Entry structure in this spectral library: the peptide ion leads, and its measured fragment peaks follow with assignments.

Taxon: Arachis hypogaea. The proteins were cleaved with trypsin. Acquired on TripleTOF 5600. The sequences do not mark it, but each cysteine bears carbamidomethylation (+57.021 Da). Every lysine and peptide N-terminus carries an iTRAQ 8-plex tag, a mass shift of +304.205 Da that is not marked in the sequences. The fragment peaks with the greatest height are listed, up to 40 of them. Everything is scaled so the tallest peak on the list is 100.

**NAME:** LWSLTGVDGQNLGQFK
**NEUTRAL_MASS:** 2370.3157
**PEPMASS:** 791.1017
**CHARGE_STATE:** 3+
| mass/charge | relative abundance | ion |
| :-: | :-: | :-: |
| 136.071 | 32 |  |
| 141.094 | 34 |  |
| 143.098 | 20 |  |
| 145.105 | 18 |  |
| 201.173 | 42 |  |
| 201.184 | 25 |  |
| 203.181 | 24 |  |
| 211.143 | 22 |  |
| 219.192 | 70 |  |
| 221.189 | 18 |  |
| 223.199 | 17 |  |
| 259.092 | 18 |  |
| 305.210 | 36 | whole tag |
| 305.222 | 20 |  |
| 418.277 | 18 |  |
| 418.294 | 61 | b1 |
| 418.310 | 33 |  |
| 451.312 | 100 | y1 |
| 491.265 | 27 |  |
| 491.283 | 21 |  |
| 565.275 | 19 |  |
| 598.369 | 27 |  |
| 598.391 | 40 | y2 |
| 604.354 | 19 |  |
| 604.371 | 59 | b2 |
| 673.407 | 20 | b3-H2O |
| 691.409 | 24 | b3 |
| 691.431 | 25 |  |
| 783.466 | 46 | y4 |
| 783.491 | 53 |  |
| 804.481 | 26 | b4 |
| 853.394 | 19 |  |
| 905.557 | 29 | b5 |
| 944.544 | 38 | b6-H2O |
| 962.558 | 39 | b6 |
| 962.581 | 21 |  |
| 1033.649 | 18 |  |
| 1062.648 | 28 |  |
| 1176.684 | 19 |  |
| 1181.534 | 20 |  |
Estimated confidence: 99%

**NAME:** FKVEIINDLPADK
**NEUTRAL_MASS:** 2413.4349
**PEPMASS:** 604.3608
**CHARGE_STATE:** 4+
| mass/charge | relative abundance | ion |
| :-: | :-: | :-: |
| 110.068 | 22 |  |
| 136.073 | 42 |  |
| 141.102 | 27 |  |
| 143.097 | 18 |  |
| 145.095 | 17 |  |
| 145.105 | 20 |  |
| 147.106 | 19 |  |
| 160.085 | 17 |  |
| 163.105 | 17 |  |
| 175.117 | 16 |  |
| 189.091 | 15 |  |
| 201.182 | 79 |  |
| 203.181 | 34 |  |
| 219.191 | 59 |  |
| 221.192 | 20 |  |
| 233.131 | 17 |  |
| 255.086 | 23 |  |
| 259.093 | 87 |  |
| 304.218 | 18 |  |
| 305.204 | 37 |  |
| 330.129 | 18 |  |
| 360.172 | 17 |  |
| 404.278 | 58 |  |
| 434.257 | 16 |  |
| 451.315 | 100 | y1 |
| 512.239 | 16 |  |
| 556.855 | 22 | b4 2+ |
| 566.344 | 22 | y2 |
| 580.373 | 19 |  |
| 637.387 | 26 | y3 |
| 679.442 | 21 |  |
| 734.430 | 28 | y4 |
| 750.441 | 23 |  |
| 848.485 | 17 |  |
| 863.521 | 14 |  |
| 884.575 | 14 | b2 |
| 983.635 | 18 | b3 |
| 1112.666 | 27 |  |
| 1225.778 | 20 | b5 |
| 1568.911 | 37 |  |
Estimated confidence: 99%